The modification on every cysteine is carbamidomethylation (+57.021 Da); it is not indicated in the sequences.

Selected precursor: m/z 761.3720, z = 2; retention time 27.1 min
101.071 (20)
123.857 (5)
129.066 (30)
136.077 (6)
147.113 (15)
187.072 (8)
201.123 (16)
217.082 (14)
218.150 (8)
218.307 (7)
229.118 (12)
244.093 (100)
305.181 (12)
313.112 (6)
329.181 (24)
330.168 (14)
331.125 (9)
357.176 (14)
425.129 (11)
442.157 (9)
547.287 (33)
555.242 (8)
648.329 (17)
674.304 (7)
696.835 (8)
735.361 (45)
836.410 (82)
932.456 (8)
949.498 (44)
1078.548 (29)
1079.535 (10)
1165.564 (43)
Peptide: GADLSELTSTGGQSAK
Confidence: 0.99
Modifications: none
Chemical formula: C61H104N18O27
Precursor error: -1.6 ppm
Intensity explained: 88%
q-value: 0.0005
Neutral mass: 1520.729 Da
Order taken from the database: G1-A2, G11-Q13
Annotation:
ion	m/z
b3	244.093
y9	836.410
y8	735.361
y10	949.498
y12	1165.564
y6	547.287
b2	129.066
y11	1078.548
a4	329.181
a2	101.071
y7	648.329
y2-NH3	201.123
y1	147.113
int(SE)	217.082
int(LSE)	330.168
b4	357.176
int(DL)	229.118
y3	305.181
y10-NH3	932.456
b6-H2O	555.242
int(AD)	187.072
y2	218.150

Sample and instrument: Protein cleavage by trypsin. The instrument was Q Exactive HF, and the fragmentation method was HCD.